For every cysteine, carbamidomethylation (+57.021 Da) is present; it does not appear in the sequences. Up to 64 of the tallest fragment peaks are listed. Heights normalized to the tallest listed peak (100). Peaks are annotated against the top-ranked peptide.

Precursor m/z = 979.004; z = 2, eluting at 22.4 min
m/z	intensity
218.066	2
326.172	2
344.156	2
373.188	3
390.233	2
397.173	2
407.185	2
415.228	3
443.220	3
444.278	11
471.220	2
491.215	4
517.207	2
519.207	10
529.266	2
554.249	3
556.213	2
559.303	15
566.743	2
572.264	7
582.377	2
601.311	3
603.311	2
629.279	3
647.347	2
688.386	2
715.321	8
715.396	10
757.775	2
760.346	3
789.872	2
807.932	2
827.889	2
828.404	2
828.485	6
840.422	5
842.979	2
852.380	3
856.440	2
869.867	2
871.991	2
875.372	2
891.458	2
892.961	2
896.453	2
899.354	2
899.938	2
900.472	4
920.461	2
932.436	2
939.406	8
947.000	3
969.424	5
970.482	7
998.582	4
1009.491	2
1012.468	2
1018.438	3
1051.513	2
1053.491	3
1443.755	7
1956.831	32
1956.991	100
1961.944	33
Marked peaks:
| m/z | ion |
|---|---|
| 444.278 | y4 |
| 559.303 | y5 +D |
| 715.396 | y7 +GV |
| 828.485 | y8 +L |
| 998.582 | y10 +GI |
| 344.156 | b4 |
| 443.220 | b5 +V |
| 572.264 | b6 +E |
| 629.279 | b7 +G |
| 891.458 | y18-NH3^2 |
| 554.249 | b6-H2O |
| 415.228 | a5 |
| 970.482 | precursor-NH3^2 |
| 1956.991 | precursor |
Top candidate: ASQGVEGSGWGILGVDPISK
Confidence: 90%
Modifications: none | Calculated monoisotopic mass: 1955.9953 Da | Matched intensity: 47% | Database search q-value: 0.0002 | Source protein: Superoxide dismutase (Amuc_1592, B2ULM5) | Residues: 130-149 | Protein's organism: Akkermansia muciniphila | Peptide ends: one end was not made by the enzyme | Stretches of unproven order: A1-G4, S8-W10, G11-I12, G14-V15, P17-K20

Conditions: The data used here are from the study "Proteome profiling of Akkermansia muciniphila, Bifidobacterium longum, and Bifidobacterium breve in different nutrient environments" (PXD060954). The sample originates from Akkermansia muciniphila ATCC BAA-835. The study asks how glycans shape growth and protein expression of Akkermansia muciniphila, Bifidobacterium breve and Bifidobacterium longum in monoculture and pairwise co-culture. Cultures were grown anaerobically for 24 h in BHI base medium alone or with glucose + N-acetylglucosamine, mucin or arabinoxylan, with three biological replicates each, and analysed by label-free proteomics. Sample conditions: strain: ATCC BAA-835; treatment: monoculture; medium: BHI base medium; material: cell pellet; time: 24 h. Protease: trypsin. Measured on timsTOF Pro.